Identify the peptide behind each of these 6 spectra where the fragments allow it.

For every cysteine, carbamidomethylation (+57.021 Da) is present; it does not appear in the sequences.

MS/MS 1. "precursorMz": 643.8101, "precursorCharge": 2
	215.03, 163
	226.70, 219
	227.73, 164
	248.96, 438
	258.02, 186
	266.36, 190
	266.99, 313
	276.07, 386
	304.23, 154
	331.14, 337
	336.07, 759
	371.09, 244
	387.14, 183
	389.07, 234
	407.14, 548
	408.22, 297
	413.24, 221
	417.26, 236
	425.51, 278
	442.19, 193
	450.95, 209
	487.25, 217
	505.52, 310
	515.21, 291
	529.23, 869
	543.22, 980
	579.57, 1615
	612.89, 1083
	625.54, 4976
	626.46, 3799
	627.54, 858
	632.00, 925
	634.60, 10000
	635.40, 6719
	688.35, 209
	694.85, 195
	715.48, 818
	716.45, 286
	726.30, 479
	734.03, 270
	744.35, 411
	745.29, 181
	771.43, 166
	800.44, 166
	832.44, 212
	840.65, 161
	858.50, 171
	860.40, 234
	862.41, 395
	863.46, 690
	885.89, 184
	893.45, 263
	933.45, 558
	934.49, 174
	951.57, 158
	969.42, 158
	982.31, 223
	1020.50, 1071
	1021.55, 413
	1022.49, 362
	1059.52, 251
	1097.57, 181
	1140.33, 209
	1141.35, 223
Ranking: unidentified
Measured neutral mass: 1285.606 Da

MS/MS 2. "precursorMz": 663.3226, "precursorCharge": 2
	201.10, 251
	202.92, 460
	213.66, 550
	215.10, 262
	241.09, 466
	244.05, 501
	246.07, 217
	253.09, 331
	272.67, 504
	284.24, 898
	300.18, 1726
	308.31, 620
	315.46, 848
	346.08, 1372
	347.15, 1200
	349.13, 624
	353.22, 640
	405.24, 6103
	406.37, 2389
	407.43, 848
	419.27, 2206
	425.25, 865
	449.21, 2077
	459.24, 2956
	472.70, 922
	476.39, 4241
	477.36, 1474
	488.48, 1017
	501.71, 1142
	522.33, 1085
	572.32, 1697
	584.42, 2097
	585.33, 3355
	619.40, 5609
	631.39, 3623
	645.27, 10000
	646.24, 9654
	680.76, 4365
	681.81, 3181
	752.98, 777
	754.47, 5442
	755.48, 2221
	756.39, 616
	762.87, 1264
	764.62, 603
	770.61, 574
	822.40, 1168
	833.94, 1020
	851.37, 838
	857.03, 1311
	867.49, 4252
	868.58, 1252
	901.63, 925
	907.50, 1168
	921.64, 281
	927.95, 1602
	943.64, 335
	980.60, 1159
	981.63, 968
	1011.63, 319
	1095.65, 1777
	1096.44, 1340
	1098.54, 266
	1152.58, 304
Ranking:
1. SE[Methyl]DLLDYGPFR (good, 85%)
Formula: C60H88N14O20 | Mass error: +0.5 ppm | Matched intensity: 28% | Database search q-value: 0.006 | Protein's organism: Homo sapiens | Measured neutral mass: 1324.631 Da
Fragment ions:
419.27: y3
476.39: y4
754.47: y6
867.49: y7
980.60: y8
1095.65: y9
346.08: b3
459.24: b4
572.32: b5
907.50: b8
822.40: a7
477.36: y4 M+1
755.48: y6 M+1
868.58: y7 M+1

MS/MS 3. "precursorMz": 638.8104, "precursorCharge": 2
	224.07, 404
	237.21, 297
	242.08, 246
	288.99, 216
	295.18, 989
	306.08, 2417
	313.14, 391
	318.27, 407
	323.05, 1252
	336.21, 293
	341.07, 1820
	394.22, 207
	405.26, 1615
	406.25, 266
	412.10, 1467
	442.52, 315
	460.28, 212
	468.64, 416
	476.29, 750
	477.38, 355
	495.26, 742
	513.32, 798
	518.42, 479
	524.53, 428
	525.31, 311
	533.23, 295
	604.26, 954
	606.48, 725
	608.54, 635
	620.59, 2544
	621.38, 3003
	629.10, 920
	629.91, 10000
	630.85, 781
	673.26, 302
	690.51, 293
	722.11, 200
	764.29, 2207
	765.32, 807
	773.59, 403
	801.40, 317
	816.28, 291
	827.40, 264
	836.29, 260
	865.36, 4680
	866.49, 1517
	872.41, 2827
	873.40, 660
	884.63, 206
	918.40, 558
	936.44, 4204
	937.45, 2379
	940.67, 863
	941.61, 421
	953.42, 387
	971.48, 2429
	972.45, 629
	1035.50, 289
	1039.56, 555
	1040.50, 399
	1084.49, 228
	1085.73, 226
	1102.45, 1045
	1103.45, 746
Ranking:
1. [Delta:H(2)C(2)]-AGSVATCQAVMR (good, 85%)
Mass error: -0.1 ppm | Matched intensity: 73% | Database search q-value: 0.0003 | Protein's organism: Homo sapiens | Measured neutral mass: 1275.606 Da
Fragment ions:
306.08: y2
405.26: y3
476.29: y4
604.26: y5
764.29: y6
865.36: y7
936.44: y8
1035.50: y9
242.08: b3
341.07: b4
412.10: b5
513.32: b6
673.26: b7
801.40: b8
872.41: b9
971.48: b10
1102.45: b11
918.40: y8-H2O
224.07: b3-H2O
323.05: b4-H2O
394.22: b5-H2O
495.26: b6-H2O
953.42: b10-H2O
1084.49: b11-H2O
313.14: a4
629.91: precursor-H2O++
406.25: y3 M+1
765.32: y6 M+1
866.49: y7 M+1
873.40: b9 M+1
937.45: y8 M+1
972.45: b10 M+1
1103.45: b11 M+1

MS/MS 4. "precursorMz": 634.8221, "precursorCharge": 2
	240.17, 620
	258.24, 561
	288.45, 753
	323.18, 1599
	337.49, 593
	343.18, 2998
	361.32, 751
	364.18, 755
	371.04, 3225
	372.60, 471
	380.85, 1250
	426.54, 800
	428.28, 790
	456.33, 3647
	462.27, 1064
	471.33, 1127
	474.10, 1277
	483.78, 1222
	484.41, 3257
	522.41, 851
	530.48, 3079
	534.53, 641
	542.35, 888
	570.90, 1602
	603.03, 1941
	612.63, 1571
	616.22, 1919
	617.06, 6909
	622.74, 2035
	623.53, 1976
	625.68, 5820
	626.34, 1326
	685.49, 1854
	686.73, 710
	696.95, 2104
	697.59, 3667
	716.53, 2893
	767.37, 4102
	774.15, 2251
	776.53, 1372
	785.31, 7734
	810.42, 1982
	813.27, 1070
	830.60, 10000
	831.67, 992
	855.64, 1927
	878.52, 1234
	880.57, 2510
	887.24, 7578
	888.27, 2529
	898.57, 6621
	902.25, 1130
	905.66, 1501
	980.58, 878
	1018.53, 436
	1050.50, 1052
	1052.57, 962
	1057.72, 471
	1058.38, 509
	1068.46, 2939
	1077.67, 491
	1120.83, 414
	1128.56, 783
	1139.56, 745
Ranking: no confident match
Measured neutral mass: 1267.630 Da

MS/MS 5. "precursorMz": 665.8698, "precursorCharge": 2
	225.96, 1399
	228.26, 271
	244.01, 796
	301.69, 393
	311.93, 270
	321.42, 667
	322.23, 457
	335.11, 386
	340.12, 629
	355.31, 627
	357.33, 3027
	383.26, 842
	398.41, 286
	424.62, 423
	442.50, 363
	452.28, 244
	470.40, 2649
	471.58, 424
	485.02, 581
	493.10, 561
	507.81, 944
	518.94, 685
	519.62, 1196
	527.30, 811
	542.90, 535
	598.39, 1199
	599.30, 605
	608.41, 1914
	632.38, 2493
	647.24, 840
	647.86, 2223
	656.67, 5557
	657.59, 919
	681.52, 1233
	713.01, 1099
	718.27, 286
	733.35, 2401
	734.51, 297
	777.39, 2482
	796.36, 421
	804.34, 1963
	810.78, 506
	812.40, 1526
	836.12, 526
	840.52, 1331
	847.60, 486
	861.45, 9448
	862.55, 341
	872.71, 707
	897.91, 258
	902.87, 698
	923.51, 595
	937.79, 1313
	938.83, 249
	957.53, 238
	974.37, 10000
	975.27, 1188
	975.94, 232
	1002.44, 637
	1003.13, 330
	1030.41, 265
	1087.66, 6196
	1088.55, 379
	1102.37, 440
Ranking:
1. DKILGATIE[Methyl]NSR (good, 85%)
Formula: C56H99N17O20 | Mass error: -0.1 ppm | Matched intensity: 67% | Protein's organism: Homo sapiens | Measured neutral mass: 1329.725 Da
Fragment ions:
632.38: y5
733.35: y6
804.34: y7
861.45: y8
974.37: y9
1087.66: y10
608.41: y11++
357.33: b3
470.40: b4
527.30: b5
598.39: b6
812.40: b8
957.53: y9-NH3
225.96: b2-H2O
340.12: b3-NH3
452.28: b4-H2O
681.52: b7-H2O
656.67: precursor-H2O++
471.58: b4 M+1
599.30: b6 M+1
734.51: y6 M+1
862.55: y8 M+1
975.27: y9 M+1
1088.55: y10 M+1

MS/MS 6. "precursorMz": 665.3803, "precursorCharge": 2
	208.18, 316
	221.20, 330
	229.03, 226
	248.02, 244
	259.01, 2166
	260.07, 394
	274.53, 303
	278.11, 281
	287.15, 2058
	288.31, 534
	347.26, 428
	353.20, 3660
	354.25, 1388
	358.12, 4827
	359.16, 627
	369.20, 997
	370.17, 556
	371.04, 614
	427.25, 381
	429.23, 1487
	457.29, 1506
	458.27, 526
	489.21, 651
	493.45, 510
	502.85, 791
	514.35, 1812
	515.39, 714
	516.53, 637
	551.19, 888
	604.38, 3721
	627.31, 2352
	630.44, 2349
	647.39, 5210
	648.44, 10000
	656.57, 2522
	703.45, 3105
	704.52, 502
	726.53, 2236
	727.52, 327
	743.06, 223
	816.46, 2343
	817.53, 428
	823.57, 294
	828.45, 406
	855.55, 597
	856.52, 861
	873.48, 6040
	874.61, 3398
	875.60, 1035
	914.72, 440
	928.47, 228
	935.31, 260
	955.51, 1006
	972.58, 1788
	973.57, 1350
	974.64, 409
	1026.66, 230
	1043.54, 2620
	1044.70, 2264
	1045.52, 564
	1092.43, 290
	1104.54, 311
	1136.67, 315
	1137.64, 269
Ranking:
1. [Delta:H(2)C(2)]-FLAVGLVDNTVR (good, 90%)
Mass error: +0.6 ppm | Matched intensity: 55% | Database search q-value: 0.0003 | Protein's organism: Homo sapiens | Measured neutral mass: 1328.746 Da
Fragment ions:
489.21: y4
604.38: y5
703.45: y6
816.46: y7
873.48: y8
972.58: y9
1043.54: y10
287.15: b2
358.12: b3
457.29: b4
514.35: b5
627.31: b6
726.53: b7
955.51: b9
855.55: y8-H2O
856.52: y8-NH3
823.57: b8-H2O
429.23: a4
656.57: precursor-H2O++
359.16: b3 M+1
458.27: b4 M+1
515.39: b5 M+1
704.52: y6 M+1
727.52: b7 M+1
817.53: y7 M+1
874.61: y8 M+1
973.57: y9 M+1

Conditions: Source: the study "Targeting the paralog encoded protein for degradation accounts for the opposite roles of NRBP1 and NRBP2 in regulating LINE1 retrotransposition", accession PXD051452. organism=Homo sapiens. The study asks how the paralogous pseudokinases NRBP1 and NRBP2 regulate LINE1 retrotransposition. Endogenous NRBP1/2 was immunoprecipitated from MCF-7 cells with an antibody recognising both proteins and compared with a normal rabbit IgG control, in three replicates, to define the interactome. Protease used: trypsin. Fragments were measured at unit resolution, so match them within 0.5 m/z.